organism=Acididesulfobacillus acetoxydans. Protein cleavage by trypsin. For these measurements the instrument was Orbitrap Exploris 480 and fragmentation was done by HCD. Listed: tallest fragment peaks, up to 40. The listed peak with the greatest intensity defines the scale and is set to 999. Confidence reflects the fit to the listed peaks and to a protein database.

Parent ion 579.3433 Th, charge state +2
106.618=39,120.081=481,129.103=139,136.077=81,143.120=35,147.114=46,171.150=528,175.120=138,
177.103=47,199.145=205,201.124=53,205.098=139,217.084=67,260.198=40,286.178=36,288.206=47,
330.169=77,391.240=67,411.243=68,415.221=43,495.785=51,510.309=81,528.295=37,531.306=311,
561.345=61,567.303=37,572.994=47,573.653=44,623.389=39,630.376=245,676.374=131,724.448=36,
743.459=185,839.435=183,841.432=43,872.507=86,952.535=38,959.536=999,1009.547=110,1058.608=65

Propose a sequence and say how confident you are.
VVSELVGWLR - 99%

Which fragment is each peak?
171.150 -> a2+, 175.120 -> y1+, 199.145 -> b2+, 217.084 -> SE internal, 286.178 -> b3+, 288.206 -> y2+, 330.169 -> SEL internal, 415.221 -> b4+, 531.306 -> y4+, 630.376 -> y5+, 743.459 -> y6+, 872.507 -> y7+, 959.536 -> y8+, 1058.608 -> y9+
Looks chimeric with: FGLYDAVMLK, charge 2, m/z 578.81; its peaks: 147.114 -> y1+, 205.098 -> b2+, 260.198 -> y2+, 391.240 -> y3+, 561.345 -> y5+, 676.374 -> y6+, 839.435 -> y7+, 1009.547 -> y9+